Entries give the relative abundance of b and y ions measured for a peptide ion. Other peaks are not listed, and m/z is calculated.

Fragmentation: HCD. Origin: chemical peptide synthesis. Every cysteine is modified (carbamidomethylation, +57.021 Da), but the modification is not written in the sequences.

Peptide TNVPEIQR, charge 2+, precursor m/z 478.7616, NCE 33
175.12	9	y1
216.10	73	b2
303.18	2	y2
315.17	5	b3
321.68	9	y5++
416.26	9	y3
545.30	9	y4
642.36	100	y5
741.43	14	y6

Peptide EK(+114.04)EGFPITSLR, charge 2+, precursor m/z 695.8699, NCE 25
175.12	4	y1
288.20	2	y2
372.19	13	b2
375.24	8	y3
476.28	15	y4
501.23	11	b3
558.25	1	b4
589.37	3	y5
631.35	7	y10++
686.42	100	y6
705.32	11	b5
833.49	9	y7
890.51	37	y8
915.46	2	b7
1016.50	2	b8
1019.55	44	y9

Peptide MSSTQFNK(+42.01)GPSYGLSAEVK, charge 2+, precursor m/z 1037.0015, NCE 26
147.11	5	y1
246.18	10	y2
375.22	4	y3
407.16	1	b4
446.26	9	y4
533.29	19	y5
535.22	7	b5
646.38	5	y6
682.29	5	b6
703.40	28	y7
769.90	1	y14++
796.33	5	b7
833.93	4	y15++
866.46	8	y8
884.45	4	y16++
927.97	2	y17++
953.49	2	y9
966.43	18	b8
1023.46	8	b9
1050.55	48	y10
1107.57	100	y11
1277.67	25	y12
1370.60	4	b12
1391.72	32	y13
1427.63	1	b13
1538.78	25	y14
1540.71	2	b14
1666.84	3	y15

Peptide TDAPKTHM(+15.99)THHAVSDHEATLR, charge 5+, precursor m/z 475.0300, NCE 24
175.12	22	y1
217.08	100	b2
288.12	22	b3
363.70	22	y6++
389.25	22	y3
412.54	56	y11+++
425.20	22	b11+++
448.88	11	b12+++
460.29	56	y4
464.73	33	y8++
513.27	11	b5
514.26	44	y9++
540.92	11	y14+++
549.78	33	y10++
589.33	44	y5
620.29	22	y16+++

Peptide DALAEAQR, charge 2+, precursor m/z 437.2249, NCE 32
175.12	9	y1
187.07	25	b2
300.16	12	b3
303.18	3	y2
344.19	2	y6++
371.19	2	b4
374.21	24	y3
503.26	45	y4
574.29	100	y5
687.38	29	y6

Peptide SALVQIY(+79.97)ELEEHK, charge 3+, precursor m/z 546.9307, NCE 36
147.11	47	y1
159.08	88	b2
207.11	5	y3++
272.16	60	b3
284.17	67	y2
413.21	39	y3
514.21	20	y7++
542.26	50	y4
570.75	24	y8++
634.78	10	y9++
655.34	44	y5
784.38	50	y6
1027.41	100	y7
1140.50	70	y8

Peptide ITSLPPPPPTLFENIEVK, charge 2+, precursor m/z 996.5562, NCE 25
302.17	2	b3
415.26	2	b4
512.31	1	b5
692.38	13	y12++
740.91	5	y13++
789.43	100	y14++
845.97	1	y15++
1383.75	4	y12
1480.80	8	y13
1577.86	14	y14

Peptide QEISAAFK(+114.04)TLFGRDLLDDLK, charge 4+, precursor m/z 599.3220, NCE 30
147.11	14	y1
258.11	8	b2
260.20	52	y2
371.19	3	b3
375.22	7	y3
458.22	2	b4
490.25	4	y4
522.79	12	y9++
529.26	2	b5
549.97	17	y13+++
596.32	49	y10++
599.00	29	y14+++
600.30	8	b6
603.33	3	y5
622.68	13	y15+++
646.35	8	y16+++
652.86	36	y11++
675.37	18	y17+++
703.39	100	y12++
713.06	5	y18+++
716.42	3	y6
747.37	7	b7
782.42	1	b13++
824.46	24	y13++
831.45	2	y7
897.99	14	y14++
933.51	13	y15++
969.03	3	y16++
1012.54	7	y17++
1044.57	1	y9
1191.64	1	y10

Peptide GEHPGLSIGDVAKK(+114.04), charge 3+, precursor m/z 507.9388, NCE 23
187.07	3	b2
261.16	10	y1
280.18	16	y4++
324.13	18	b3
337.70	28	y5++
339.66	12	b7++
366.21	41	y6++
389.25	16	y2
396.21	20	b8++
422.75	16	y7++
424.72	16	b9++
460.29	82	y3
466.26	4	y8++
478.20	1	b5
482.23	33	b10++
531.76	19	b11++
559.36	30	y4
567.28	3	b12++
591.29	17	b6
599.84	24	y11++
631.33	2	b13++
668.37	3	y12++
674.38	56	y5
678.32	83	b7
731.40	100	y6
732.89	8	y13++
791.40	24	b8
844.49	3	y7
848.43	10	b9
963.45	23	b10
1133.56	2	b12

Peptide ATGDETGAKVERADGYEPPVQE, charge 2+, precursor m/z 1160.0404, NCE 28
173.09	1	b2
276.12	4	y2
345.14	1	b4
472.24	7	y4
474.18	1	b5
569.29	100	y5
575.23	1	b6
698.34	2	y6
703.29	2	b8
811.38	1	b16++
831.38	1	b9
875.90	7	b17++
918.42	2	y8
923.45	2	y17++
924.42	13	b18++
930.45	3	b10
972.95	6	b19++
987.97	6	y18++
1022.48	20	b20++
1059.50	2	b11
1074.00	2	y20++
1086.51	18	b21++
1215.60	1	b12
1260.59	2	y11
1389.63	3	y12
1401.66	9	b14
1488.70	3	y13
1616.79	2	y14
1621.75	3	b16
1744.85	1	y16
1750.79	25	b17

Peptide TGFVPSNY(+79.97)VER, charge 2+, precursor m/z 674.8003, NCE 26
159.08	2	b2
175.12	1	y1
304.16	1	y2
306.14	51	b3
405.21	12	b4
472.70	39	y7++
522.23	10	y8++
847.33	4	y6
944.39	100	y7
1043.46	5	y8

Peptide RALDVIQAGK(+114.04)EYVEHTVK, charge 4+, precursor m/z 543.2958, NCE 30
147.11	10	y1
246.18	5	y2
334.71	3	b6++
341.23	2	b3
347.23	6	y3
438.23	2	y7++
456.26	77	b4
484.29	10	y4
555.32	100	b5
613.33	14	y5
623.82	8	y9++
652.34	11	y10++
668.41	24	b6
687.85	18	y11++
712.40	10	y6
751.88	4	y12++
796.47	5	b7
808.43	2	y13++
875.46	11	y7
1004.50	11	y8

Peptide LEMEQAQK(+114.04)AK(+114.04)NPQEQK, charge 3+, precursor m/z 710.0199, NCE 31
147.11	10	y1
243.13	100	b2
275.17	15	y2
315.17	4	y5++
372.19	4	y6++
374.17	9	b3
404.21	9	y3
493.26	6	y7++
503.22	7	b4
528.78	6	y8++
532.27	5	y4
629.33	89	y5
649.84	20	y9++
702.31	5	b6
713.87	9	y10++
743.37	49	y6
749.39	33	y11++
813.42	19	y12++
830.37	10	b7
877.94	28	y13++
943.46	94	y14++
985.51	27	y7
1007.98	29	y15++
1056.54	30	y8
1072.51	4	b8
1143.55	11	b9
1298.68	10	y9
1426.74	3	y10
1497.78	3	y11